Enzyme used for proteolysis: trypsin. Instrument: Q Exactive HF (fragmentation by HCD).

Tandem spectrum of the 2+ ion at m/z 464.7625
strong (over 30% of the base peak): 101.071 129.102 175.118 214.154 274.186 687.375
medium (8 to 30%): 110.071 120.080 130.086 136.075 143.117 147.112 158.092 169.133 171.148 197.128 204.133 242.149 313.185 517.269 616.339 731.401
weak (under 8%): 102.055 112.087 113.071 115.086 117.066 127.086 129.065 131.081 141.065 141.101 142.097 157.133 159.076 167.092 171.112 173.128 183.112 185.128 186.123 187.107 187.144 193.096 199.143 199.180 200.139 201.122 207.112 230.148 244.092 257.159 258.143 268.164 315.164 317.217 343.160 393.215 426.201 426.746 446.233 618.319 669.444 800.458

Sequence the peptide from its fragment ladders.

Precursor m/z 464.7625 at 2+ works out to 927.510 Da neutral mass.

The y-ion series, read from the C-terminus, with a start of 19.018 (water plus a proton):
y1 175.118: +156.100 = R
y2 274.186: +99.068 = V
y4 446.233: +172.047 = possibly D + G (order not shown)
y5 517.269: +71.036 = A
y6 616.339: +99.070 = V
y7 687.375: +71.036 = A
y8 800.458: +113.083 = L/I
MH+ minus the last y ion: 128.06 = A with the terminal +57.02

b ladder from the N-terminus, baseline proton = 1.007:
b1 129.065: +128.058 = A with the terminal +57.02
b2 242.149: +113.084 = L/I
b3 313.185: +71.036 = A

So far the sequence reads [Carbamidomethyl]-ALAVA(172.047 Da)VR, with masses in place of the unread parts. Leu and Ile weigh the same, so both are written L.

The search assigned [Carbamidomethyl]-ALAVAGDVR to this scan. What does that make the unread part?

172.047 Da is GD, whose residues add up to 172.048.
The whole peptide comes to 927.514 Da, against 927.510 measured.

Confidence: very likely
Peak assignments: 175.12 [y1] | 274.19 [y2] | 446.23 [y4] | 517.27 [y5] | 616.34 [y6] | 687.38 [y7] | 800.46 [y8] | 129.07 [b1] | 242.15 [b2] | 313.19 [b3] | 158.09 [y1-17] | 257.16 [y2-17] | 101.07 [a1] | 214.15 [a2] | 143.12 [internal AV-28] | 157.13 [internal LA-28] | 171.11 [internal AV] | 185.13 [internal LA] | 244.09 [internal AGD] | 343.16 [internal VAGD] | 112.09 [immonium R-17]